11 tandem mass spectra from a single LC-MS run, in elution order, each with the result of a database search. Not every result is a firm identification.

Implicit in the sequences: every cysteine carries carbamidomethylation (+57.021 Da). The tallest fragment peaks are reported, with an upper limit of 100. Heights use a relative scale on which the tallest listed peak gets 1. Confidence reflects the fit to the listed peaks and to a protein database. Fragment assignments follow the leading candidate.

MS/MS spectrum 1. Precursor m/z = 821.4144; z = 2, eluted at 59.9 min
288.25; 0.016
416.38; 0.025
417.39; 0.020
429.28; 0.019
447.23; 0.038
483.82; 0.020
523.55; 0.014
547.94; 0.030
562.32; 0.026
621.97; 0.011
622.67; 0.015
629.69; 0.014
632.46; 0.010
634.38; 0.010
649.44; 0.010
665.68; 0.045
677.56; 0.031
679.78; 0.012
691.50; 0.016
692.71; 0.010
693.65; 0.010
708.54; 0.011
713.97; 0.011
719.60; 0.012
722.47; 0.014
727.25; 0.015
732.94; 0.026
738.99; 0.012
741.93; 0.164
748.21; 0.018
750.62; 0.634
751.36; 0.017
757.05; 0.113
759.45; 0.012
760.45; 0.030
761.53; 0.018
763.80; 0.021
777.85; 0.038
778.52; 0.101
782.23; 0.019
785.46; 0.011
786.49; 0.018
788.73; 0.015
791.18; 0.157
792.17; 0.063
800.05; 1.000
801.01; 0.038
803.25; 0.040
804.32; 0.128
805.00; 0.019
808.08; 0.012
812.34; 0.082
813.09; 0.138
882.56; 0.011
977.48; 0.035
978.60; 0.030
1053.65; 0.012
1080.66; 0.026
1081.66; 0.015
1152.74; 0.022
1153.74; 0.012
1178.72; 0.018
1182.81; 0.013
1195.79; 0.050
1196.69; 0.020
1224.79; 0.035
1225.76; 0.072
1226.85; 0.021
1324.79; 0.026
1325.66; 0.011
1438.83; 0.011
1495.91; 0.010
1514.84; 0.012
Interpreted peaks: 447.23: y4, 562.32: y5, 977.48: y9, 750.62: y14++, 665.68: b6, 1080.66: b10, 1195.79: b11, 1324.79: b12, 812.34: precursor-H2O++, 1081.66: b10 isotope, 1196.69: b11 isotope, 1325.66: b12 isotope
Proposed peptide: (carb)-VPGRLVGQTEDENGK
Confidence in the match: probable, 85%
Monoisotopic mass: 1640.8118 Da; Protein match: Probable glycine dehydrogenase (decarboxylating) subunit 1 (gcvPA, P54376)

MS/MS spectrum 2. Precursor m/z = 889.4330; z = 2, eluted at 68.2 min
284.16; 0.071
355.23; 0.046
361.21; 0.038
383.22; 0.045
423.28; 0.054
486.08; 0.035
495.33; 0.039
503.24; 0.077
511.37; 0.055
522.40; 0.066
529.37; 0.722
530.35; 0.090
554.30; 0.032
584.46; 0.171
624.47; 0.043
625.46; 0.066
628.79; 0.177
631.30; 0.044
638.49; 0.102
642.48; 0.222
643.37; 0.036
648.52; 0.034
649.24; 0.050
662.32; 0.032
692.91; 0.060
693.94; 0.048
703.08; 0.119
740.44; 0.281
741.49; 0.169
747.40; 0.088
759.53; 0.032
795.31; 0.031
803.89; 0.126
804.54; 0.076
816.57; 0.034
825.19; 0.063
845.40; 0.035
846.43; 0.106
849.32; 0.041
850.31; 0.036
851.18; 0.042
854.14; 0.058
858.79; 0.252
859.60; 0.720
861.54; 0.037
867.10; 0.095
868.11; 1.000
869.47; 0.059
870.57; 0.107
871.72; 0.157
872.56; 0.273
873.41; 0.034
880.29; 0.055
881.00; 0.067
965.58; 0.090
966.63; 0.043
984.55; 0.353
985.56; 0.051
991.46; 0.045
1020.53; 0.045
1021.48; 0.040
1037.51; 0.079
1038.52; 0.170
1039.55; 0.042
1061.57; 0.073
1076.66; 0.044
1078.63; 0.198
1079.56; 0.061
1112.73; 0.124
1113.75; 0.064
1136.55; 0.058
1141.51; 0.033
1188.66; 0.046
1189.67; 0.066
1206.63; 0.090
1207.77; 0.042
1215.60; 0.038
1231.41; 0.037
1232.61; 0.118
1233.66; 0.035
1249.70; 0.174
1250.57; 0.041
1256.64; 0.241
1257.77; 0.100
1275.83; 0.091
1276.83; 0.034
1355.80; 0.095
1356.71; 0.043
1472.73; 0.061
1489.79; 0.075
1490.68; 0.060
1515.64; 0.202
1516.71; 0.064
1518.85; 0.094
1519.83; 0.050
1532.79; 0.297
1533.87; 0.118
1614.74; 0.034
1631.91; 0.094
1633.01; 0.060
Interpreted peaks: 361.21: y3, 529.37: y5, 642.48: y6, 741.49: y7, 870.57: y8, 984.55: y9, 1112.73: y10, 1275.83: y11, 638.49: y11++, 703.08: y12++, 803.89: y14++, 503.24: b4, 1037.51: b8, 1136.55: b9, 1249.70: b10, 1532.79: b13, 1631.91: b14, 511.37: y5-H2O, 624.47: y6-H2O, 649.24: b5-NH3, 1020.53: b8-NH3, 1232.61: b10-NH3, 1515.64: b13-NH3, 1614.74: b14-NH3, 530.35: y5 isotope, 643.37: y6 isotope, 985.56: y9 isotope, 1113.75: y10 isotope, 1233.66: b10-NH3 isotope, 1250.57: b10 isotope, 1276.83: y11 isotope, 1516.71: b13-NH3 isotope, 1533.87: b13 isotope, 1633.01: b14 isotope
Proposed peptide: (carb)-QSDEYKNEVLPADVK
Confidence in the match: favoured, 80%

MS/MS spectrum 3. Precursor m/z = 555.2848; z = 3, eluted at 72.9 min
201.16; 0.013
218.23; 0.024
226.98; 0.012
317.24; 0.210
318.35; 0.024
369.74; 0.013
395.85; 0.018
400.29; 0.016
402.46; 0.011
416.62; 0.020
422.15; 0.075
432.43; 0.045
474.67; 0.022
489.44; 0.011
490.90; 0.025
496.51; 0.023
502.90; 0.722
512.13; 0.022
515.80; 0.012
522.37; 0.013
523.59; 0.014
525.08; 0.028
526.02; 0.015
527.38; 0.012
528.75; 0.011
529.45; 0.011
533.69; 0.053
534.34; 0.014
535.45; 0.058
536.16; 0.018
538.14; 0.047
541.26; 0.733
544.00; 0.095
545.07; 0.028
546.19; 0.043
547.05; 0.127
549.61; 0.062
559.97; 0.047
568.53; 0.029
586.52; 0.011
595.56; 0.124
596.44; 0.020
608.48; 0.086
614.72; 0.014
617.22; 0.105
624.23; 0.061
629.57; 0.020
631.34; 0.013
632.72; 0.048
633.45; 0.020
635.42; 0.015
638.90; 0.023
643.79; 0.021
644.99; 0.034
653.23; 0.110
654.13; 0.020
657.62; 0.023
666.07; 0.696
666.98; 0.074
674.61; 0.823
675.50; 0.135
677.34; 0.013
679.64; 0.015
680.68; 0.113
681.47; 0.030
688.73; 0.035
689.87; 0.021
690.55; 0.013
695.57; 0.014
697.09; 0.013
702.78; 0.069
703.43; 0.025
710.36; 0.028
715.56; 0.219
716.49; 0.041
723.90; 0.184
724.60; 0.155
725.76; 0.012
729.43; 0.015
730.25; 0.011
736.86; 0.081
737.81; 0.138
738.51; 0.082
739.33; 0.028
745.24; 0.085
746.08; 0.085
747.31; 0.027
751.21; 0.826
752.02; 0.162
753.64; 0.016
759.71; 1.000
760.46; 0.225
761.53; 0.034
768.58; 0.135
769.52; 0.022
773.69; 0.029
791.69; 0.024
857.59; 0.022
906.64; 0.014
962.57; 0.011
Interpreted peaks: 218.23: y2, 317.24: y3, 547.05: y5, 703.43: y6, 502.90: y13+++, 617.22: b10++, 674.61: b11++, 723.90: b12++, 759.71: b13++
Proposed peptide: (carb)-DLERGFISRDDVAK
Confidence in the match: favoured, 80%

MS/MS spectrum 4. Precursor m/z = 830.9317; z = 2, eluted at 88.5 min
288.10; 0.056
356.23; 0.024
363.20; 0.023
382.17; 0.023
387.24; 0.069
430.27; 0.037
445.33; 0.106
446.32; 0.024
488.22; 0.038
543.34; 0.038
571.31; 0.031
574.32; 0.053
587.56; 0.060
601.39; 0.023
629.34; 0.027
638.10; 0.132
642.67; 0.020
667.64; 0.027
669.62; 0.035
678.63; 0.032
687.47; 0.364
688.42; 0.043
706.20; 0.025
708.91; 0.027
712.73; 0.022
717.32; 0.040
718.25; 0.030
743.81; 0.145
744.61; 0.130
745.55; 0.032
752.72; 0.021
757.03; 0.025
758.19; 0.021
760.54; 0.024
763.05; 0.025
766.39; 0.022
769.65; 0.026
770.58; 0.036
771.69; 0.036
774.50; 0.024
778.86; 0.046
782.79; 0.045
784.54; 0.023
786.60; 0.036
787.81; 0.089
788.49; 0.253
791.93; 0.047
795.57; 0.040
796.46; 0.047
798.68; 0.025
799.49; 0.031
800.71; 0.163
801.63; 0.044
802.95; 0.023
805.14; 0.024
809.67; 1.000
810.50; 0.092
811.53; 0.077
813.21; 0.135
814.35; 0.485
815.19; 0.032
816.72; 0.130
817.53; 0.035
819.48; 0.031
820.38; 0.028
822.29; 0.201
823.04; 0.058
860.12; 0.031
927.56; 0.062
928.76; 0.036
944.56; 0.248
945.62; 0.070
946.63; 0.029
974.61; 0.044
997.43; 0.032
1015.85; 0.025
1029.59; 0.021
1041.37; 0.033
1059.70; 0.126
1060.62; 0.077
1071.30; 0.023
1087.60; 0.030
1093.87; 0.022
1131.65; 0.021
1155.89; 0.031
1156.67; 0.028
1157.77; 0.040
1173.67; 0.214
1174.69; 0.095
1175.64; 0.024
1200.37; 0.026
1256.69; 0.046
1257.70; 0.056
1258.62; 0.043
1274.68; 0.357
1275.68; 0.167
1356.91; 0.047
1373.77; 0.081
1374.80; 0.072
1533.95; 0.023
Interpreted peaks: 445.33: y4, 687.47: y6, 944.56: y8, 1059.70: y9, 1173.67: y10, 1274.68: y11, 638.10: y11++, 1373.77: y12, 743.81: y13++, 288.10: b2, 387.24: b3, 488.22: b4, 717.32: b6, 1087.60: b9, 799.49: y7-NH3, 927.56: y8-NH3, 1257.70: y11-NH3, 822.29: precursor-H2O++, 446.32: y4 isotope, 688.42: y6 isotope, 945.62: y8 isotope, 1060.62: y9 isotope, 1174.69: y10 isotope, 1258.62: y11-NH3 isotope, 1275.68: y11 isotope, 1374.80: y12 isotope
Proposed peptide: (carb)-MIVTNDQELEGLKK
Confidence in the match: probable, 85%
Monoisotopic mass: 1659.8502 Da; Protein match: Methionine aminopeptidase 2 (mapB, O34484)

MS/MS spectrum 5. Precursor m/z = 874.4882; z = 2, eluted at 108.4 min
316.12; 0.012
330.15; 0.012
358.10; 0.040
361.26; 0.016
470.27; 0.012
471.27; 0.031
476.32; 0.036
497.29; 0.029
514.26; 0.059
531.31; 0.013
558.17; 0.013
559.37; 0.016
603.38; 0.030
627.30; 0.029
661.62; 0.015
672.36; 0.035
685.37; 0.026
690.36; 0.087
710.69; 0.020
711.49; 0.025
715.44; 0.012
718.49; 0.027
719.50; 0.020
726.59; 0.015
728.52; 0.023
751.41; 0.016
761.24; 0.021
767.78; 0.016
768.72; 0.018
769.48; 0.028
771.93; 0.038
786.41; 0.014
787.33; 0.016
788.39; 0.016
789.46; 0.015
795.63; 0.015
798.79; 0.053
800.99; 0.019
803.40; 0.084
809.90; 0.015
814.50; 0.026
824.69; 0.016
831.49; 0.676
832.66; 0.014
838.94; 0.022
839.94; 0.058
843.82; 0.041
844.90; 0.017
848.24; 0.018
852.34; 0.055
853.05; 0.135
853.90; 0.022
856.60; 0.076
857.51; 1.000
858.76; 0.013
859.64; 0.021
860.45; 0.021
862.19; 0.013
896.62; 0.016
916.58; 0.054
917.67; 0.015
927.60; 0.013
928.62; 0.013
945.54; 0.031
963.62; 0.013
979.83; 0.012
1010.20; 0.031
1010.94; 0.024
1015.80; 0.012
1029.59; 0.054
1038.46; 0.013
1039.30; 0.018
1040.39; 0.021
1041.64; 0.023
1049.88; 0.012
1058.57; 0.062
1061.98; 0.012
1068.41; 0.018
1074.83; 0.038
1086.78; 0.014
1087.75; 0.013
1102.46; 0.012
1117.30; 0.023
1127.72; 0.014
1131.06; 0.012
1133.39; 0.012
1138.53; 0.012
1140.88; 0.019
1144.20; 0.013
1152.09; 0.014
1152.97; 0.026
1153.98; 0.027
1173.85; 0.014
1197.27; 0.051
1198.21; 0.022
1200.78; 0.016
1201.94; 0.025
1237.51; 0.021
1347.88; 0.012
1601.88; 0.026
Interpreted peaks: 603.38: y5, 690.36: y6, 803.40: y7, 916.58: y8, 1029.59: y9, 945.54: b8, 1058.57: b9, 1601.88: b14, 471.27: y4-NH3, 672.36: y6-H2O, 814.50: b7-H2O, 1041.64: b9-NH3, 917.67: y8 isotope
Proposed peptide: VTEAFK(carb)IILSDQNVK
Confidence in the match: uncertain, 40%

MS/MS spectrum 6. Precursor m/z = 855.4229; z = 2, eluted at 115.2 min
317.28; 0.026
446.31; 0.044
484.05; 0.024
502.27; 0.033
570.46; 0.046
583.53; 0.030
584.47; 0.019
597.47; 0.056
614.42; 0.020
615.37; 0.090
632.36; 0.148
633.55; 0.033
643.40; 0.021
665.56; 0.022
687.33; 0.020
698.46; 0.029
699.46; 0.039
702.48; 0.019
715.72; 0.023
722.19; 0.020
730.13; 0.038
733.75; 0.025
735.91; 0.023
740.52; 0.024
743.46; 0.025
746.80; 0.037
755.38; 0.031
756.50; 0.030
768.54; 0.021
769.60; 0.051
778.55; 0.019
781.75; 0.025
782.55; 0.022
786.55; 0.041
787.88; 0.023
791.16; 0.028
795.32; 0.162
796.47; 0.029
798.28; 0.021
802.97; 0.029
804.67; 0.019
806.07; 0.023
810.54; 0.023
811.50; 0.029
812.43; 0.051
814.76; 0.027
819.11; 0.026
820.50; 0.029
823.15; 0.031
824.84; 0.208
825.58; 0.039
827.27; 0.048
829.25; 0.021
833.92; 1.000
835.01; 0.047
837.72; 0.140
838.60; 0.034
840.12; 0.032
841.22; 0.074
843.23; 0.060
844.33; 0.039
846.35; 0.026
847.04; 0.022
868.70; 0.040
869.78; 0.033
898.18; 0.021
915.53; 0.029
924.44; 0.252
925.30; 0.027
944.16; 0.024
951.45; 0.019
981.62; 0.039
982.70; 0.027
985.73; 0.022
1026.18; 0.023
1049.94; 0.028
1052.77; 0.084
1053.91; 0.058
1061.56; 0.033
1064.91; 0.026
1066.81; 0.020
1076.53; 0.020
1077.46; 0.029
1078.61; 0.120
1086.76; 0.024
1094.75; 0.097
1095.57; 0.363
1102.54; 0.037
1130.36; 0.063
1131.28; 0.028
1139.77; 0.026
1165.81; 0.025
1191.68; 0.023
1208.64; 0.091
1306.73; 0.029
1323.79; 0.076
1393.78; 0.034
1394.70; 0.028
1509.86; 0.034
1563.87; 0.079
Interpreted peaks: 317.28: y3, 446.31: y4, 632.36: y5, 795.32: y6, 924.44: y7, 1095.57: y8, 1208.64: y9, 1323.79: y10, 502.27: b5, 615.37: b6, 786.55: b7, 915.53: b8, 1078.61: b9, 1393.78: b11, 1563.87: b13, 614.42: y5-H2O, 1191.68: y9-NH3, 1306.73: y10-NH3, 1061.56: b9-NH3, 633.55: y5 isotope, 796.47: y6 isotope, 925.30: y7 isotope
Proposed peptide: VTDADIK(carb)EYWEGLK
Confidence in the match: probable, 90%
Monoisotopic mass: 1708.8308 Da; Protein match: Foldase protein PrsA (prsA, P24327)

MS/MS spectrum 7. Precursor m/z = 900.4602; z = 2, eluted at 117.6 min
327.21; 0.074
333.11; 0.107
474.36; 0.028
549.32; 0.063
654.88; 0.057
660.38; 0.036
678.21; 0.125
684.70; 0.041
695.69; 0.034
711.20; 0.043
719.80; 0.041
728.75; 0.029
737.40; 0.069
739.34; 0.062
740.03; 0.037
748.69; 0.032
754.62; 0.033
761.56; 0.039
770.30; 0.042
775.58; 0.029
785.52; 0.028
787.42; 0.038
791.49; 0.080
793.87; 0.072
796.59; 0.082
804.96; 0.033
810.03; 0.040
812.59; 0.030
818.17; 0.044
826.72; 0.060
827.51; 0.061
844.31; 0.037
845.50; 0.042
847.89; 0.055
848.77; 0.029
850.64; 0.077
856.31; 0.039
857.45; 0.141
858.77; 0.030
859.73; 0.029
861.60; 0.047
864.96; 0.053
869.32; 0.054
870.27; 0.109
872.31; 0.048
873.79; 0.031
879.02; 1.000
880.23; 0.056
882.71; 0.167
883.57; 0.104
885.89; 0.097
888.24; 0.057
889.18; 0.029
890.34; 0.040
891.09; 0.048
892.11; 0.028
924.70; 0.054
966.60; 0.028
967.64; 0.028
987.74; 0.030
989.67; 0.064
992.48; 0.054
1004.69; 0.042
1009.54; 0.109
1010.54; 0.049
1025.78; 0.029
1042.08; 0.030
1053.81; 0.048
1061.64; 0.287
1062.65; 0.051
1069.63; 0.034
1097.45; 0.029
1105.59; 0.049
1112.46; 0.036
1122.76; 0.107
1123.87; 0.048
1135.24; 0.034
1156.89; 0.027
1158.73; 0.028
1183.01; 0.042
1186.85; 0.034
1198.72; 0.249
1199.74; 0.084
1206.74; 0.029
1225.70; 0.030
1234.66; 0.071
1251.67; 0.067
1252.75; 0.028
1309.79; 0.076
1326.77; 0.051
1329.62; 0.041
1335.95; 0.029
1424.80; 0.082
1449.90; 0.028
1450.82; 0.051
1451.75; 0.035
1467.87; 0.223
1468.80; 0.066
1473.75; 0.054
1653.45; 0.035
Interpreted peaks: 333.11: y2, 549.32: y4, 678.21: y5, 791.49: y6, 1004.69: y8, 1061.64: y9, 1198.72: y10, 1326.77: y11, 1473.75: y12, 327.21: b3, 474.36: b4, 739.34: b6, 796.59: b7, 1009.54: b9, 1122.76: b10, 1251.67: b11, 1467.87: b13, 660.38: y5-H2O, 1309.79: y11-NH3, 992.48: b9-NH3, 1105.59: b10-NH3, 1234.66: b11-NH3, 1449.90: b13-H2O, 1450.82: b13-NH3, 1010.54: b9 isotope, 1062.65: y9 isotope, 1123.87: b10 isotope, 1199.74: y10 isotope, 1252.75: b11 isotope, 1451.75: b13-NH3 isotope, 1468.80: b13 isotope
Proposed peptide: (carb)-GLLFQHGNVIETDWK
Confidence in the match: probable, 85%
Monoisotopic mass: 1798.9002 Da; Protein match: Putative lipoprotein YerB (yerB, O34968)

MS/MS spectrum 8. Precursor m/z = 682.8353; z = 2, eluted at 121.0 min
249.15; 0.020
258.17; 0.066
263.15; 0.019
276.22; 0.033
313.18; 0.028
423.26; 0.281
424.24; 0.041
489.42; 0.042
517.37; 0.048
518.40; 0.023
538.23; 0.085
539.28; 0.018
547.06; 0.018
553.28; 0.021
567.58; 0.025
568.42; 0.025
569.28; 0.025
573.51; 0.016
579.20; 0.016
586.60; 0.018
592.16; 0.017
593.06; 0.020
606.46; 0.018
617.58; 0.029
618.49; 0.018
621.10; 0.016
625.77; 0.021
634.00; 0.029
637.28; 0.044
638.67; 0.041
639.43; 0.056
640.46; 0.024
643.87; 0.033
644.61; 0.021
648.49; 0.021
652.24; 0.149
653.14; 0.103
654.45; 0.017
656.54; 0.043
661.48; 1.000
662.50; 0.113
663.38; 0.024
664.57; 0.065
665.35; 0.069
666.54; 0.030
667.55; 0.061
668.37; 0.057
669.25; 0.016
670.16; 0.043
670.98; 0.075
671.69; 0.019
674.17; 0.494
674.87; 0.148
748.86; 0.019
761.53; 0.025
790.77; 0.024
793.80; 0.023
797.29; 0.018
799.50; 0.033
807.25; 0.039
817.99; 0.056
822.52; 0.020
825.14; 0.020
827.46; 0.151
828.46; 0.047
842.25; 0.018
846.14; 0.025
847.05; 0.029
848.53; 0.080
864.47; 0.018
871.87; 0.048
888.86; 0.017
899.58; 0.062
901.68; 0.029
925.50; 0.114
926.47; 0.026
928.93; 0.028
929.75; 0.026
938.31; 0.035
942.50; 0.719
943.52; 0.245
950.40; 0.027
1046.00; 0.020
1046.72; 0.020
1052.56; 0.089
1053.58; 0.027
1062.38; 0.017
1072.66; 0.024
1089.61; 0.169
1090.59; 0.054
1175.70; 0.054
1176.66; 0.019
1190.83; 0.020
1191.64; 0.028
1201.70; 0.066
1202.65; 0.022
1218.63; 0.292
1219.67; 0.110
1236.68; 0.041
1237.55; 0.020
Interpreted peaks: 276.22: y2, 423.26: y3, 538.23: y4, 848.53: y6, 1052.56: y8, 313.18: b2, 517.37: b4, 827.46: b6, 942.50: b7, 1089.61: b8, 1218.63: b9, 258.17: y2-H2O, 1191.64: y9-NH3, 925.50: b7-NH3, 799.50: a6, 674.17: precursor-H2O++, 424.24: y3 isotope, 539.28: y4 isotope, 828.46: b6 isotope, 926.47: b7-NH3 isotope, 943.52: b7 isotope, 1053.58: y8 isotope, 1090.59: b8 isotope, 1219.67: b9 isotope
Proposed peptide: (carb)-LRGFYFDFEK
Confidence in the match: probable, 85%
Monoisotopic mass: 1363.6561 Da; Protein match: Teichoic acid poly(glycerol phosphate) polymerase (tagF, P13485)

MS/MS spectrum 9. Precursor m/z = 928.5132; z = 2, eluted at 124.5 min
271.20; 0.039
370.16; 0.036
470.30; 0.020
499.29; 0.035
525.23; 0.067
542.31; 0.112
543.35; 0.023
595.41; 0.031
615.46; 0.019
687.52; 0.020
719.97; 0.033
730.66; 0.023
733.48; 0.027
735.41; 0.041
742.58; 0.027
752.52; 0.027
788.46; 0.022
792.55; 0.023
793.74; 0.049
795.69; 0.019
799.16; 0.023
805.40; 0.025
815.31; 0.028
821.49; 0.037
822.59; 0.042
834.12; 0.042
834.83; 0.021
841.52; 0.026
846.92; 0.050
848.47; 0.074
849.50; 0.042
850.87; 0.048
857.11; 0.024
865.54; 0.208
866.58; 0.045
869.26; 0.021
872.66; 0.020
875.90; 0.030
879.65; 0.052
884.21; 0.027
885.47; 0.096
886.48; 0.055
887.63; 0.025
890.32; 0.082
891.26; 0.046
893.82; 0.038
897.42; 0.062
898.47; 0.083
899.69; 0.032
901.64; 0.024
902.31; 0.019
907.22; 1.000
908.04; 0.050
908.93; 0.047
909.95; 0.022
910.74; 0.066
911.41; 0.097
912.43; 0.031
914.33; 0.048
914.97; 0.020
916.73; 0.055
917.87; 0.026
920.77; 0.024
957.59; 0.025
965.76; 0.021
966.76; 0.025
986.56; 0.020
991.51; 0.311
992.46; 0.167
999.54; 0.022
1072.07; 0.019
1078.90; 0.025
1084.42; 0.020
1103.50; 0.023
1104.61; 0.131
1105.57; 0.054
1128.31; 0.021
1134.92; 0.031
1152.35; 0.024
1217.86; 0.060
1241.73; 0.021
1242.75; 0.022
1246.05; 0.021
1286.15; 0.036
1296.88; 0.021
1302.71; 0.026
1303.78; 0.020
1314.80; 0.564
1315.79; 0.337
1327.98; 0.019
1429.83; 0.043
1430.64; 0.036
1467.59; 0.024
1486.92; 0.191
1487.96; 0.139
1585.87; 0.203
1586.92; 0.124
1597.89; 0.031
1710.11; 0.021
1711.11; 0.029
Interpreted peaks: 615.46: y5, 890.32: y7, 991.51: y8, 1104.61: y9, 1314.80: y11, 1429.83: y12, 1486.92: y13, 1585.87: y14, 271.20: b2, 542.31: b5, 752.52: b7, 865.54: b8, 1241.73: b11, 525.23: b5-NH3, 735.41: b7-NH3, 543.35: b5 isotope, 866.58: b8 isotope, 891.26: y7 isotope, 992.46: y8 isotope, 1105.57: y9 isotope, 1315.79: y11 isotope, 1430.64: y12 isotope, 1487.96: y13 isotope, 1586.92: y14 isotope
Proposed peptide: (carb)-VKVGDPLITCDLELIK
Confidence in the match: favoured, 75%
Alternative assignments: VK(carb)VGDPLITCDLELIK, outside chance, 10%
Protein match: Phosphotransferase enzyme IIA component PtsA (ptsA, P50829)

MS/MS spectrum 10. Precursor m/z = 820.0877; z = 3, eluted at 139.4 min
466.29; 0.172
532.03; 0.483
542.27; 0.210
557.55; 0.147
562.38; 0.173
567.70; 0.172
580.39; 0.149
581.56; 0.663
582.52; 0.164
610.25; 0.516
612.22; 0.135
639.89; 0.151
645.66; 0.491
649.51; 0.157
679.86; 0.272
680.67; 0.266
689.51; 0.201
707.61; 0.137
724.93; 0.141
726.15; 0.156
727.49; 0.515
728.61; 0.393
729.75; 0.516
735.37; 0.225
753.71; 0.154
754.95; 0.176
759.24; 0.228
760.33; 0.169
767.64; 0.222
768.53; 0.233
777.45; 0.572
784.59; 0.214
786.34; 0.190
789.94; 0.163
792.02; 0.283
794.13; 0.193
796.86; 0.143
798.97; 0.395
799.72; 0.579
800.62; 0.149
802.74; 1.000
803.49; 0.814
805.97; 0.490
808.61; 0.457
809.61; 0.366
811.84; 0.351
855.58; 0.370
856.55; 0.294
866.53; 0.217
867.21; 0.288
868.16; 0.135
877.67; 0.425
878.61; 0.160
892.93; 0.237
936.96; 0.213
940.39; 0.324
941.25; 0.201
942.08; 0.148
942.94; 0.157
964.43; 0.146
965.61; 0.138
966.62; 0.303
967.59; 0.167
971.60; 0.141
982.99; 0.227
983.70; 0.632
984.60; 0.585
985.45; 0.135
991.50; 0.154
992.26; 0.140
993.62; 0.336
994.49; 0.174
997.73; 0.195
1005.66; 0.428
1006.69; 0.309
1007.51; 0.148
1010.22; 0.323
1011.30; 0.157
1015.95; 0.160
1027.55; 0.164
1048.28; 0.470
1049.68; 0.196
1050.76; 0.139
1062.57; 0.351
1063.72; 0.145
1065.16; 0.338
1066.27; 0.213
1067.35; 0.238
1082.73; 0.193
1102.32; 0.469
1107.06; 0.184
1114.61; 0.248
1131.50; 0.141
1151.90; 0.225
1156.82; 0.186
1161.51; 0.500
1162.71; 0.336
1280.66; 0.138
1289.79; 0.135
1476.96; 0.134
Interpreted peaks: 466.29: y4, 580.39: y5, 727.49: y6, 855.58: y7, 983.70: y8, 1082.73: y9, 649.51: y12++, 1151.90: y22++, 707.61: b6, 877.67: b8, 1005.66: b9, 1062.57: b10, 532.03: b10++, 581.56: b11++, 610.25: b12++, 1289.79: b13, 645.66: b13++, 802.74: b16++, 866.53: b17++, 940.39: b18++, 1156.82: b22++, 562.38: y5-H2O, 878.61: b8 isotope, 1006.69: b9 isotope, 1063.72: b10 isotope
Proposed peptide: (carb)-LNTVVHAVQGVGASVQQFNTSMK
Confidence in the match: uncertain, 60%

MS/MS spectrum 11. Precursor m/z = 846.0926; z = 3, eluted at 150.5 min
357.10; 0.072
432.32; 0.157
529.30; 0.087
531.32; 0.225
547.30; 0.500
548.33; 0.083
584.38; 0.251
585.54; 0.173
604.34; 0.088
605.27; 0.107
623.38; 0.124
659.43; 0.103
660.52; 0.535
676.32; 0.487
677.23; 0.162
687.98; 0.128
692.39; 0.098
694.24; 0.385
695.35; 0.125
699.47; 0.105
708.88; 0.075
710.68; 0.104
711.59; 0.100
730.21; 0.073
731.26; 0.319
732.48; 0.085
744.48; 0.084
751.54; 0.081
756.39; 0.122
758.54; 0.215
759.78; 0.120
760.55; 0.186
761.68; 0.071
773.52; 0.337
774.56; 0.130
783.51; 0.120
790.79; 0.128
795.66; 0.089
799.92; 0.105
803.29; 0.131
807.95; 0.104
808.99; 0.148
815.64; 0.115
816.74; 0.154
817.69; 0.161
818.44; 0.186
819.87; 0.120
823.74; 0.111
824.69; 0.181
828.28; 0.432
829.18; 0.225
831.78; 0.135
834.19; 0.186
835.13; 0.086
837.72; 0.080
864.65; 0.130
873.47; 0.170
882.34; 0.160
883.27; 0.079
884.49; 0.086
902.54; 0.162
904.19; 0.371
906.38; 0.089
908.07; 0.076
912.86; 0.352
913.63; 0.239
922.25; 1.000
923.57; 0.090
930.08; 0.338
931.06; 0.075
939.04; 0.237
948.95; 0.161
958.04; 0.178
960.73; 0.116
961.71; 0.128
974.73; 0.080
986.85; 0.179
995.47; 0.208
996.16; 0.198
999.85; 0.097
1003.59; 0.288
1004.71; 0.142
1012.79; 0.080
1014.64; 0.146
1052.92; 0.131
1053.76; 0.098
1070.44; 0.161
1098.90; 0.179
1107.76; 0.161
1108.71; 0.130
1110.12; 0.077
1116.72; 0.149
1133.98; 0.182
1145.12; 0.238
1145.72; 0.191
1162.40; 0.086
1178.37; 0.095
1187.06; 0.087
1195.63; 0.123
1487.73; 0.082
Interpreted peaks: none made
Proposed peptide: no confident match

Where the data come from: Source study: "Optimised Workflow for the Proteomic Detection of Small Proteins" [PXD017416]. The biological source of the sample is Bacillus subtilis subsp. subtilis str. 168. Experimental condition: strain: 168 trp+; material: cells; extract: Lys-C digest; method: LTQ Orbitrap Elite, CID. Ions fragmented via CID. Fragment masses are of low resolution, good to about 0.5 m/z.